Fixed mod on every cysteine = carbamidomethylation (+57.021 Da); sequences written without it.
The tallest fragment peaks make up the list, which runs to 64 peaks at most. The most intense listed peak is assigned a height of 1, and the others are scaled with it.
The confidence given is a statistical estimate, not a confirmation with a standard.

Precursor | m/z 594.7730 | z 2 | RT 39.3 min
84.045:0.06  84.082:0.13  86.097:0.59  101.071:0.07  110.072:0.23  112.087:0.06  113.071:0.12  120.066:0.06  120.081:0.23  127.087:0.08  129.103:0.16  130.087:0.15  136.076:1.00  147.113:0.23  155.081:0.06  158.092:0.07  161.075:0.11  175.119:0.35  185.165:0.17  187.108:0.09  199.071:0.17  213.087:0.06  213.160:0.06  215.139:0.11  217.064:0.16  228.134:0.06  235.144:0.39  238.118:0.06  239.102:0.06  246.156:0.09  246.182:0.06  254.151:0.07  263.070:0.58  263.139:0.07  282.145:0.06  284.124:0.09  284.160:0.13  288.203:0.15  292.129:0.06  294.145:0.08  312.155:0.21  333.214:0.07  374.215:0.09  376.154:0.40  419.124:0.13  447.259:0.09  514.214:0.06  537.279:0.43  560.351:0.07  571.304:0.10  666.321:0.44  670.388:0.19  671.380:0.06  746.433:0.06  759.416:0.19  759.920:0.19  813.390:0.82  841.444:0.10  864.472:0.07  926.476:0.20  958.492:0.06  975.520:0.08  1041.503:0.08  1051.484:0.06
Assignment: M[+15.9949]DLFEYQAR (confidence 0.99)
Mods: oxidation on M1
Theoretical neutral mass: 1187.5281 Da
Error: +2.8 ppm
Bonds covered: 8 of 8
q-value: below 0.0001
Fragment matches: {"175.119": "y1", "246.156": "y2", "374.215": "y3", "537.279": "y4", "666.321": "y5", "813.390": "y6", "926.476": "y7", "1041.503": "y8", "263.070": "b2", "376.154": "b3", "158.092": "y1-NH3", "199.071": "b2-CH4SO", "312.155": "b3-CH4SO", "292.129": "internal YQ", "84.045": "E-H2O immonium", "86.097": "L/I immonium", "101.071": "Q immonium", "112.087": "R-NH3 immonium", "120.081": "F immonium", "136.076": "Y immonium"}

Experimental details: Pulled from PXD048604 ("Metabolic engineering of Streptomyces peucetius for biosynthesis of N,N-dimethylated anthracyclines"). Origin (species): Streptomyces peucetius subsp. caesius. Cleaved with trypsin. Instrument: Q Exactive HF, HCD.